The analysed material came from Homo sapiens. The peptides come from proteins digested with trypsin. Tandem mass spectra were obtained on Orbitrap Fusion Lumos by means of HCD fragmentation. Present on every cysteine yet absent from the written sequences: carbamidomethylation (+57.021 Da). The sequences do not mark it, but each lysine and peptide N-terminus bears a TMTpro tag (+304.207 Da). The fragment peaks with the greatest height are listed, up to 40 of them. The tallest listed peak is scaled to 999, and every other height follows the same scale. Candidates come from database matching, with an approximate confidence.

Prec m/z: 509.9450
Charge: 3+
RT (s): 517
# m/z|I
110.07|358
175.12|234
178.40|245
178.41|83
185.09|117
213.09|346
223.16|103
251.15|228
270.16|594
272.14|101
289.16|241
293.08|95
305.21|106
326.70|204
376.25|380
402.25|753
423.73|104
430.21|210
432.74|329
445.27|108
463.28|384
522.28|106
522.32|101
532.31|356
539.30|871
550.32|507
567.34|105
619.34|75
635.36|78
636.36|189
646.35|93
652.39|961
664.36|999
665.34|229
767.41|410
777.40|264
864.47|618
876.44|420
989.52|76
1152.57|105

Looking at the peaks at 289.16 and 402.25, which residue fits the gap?
They sit 113.09 apart, and that matches leucine or isoleucine (L/I) (residue mass 113.08).

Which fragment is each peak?
y1+ +R at 175.12, y2+ +N at 289.16, y3+ +L at 402.25, y4+ +H at 539.30, y4++ at 270.16, y5+ +L at 652.39, y5++ at 326.70, y6+ +D at 767.41, y7+ +P at 864.47, y7++ at 432.74, y10+ +SSN at 1152.57, b1+ +A at 376.25, b2+ +S at 463.28, b3+ +S at 550.32, b4+ +N at 664.36, b6+ +PD at 876.44, b7+ +L at 989.52, y2-NH3+ at 272.14, y4-NH3+ at 522.28, y5-NH3+ at 635.36, y7-H2O++ at 423.73, b2-H2O+ at 445.27, b3-H2O+ at 532.31, b4-H2O+ at 646.35, a3+ at 522.32, a4+ at 636.36, int PD-CO at 185.09, int PD at 213.09, int LH-CO at 223.16, int LH at 251.15, imm. H at 110.07, intact tag at 305.21

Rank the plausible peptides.
ASSNPDLHLNR
Probability correct: 99%

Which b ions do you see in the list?
b1, b2, b3, b4, b6 and b7.

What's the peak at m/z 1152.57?
m/z 1152.57 is due to y10+, that is, the last 10 residues (SSNPDLHLNR), charge 1+.

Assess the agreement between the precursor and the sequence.
Error +0.4 ppm vs. calculated m/z 509.9448.

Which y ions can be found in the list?
y1, y2, y3, y4, y5, y6, y7 and y10.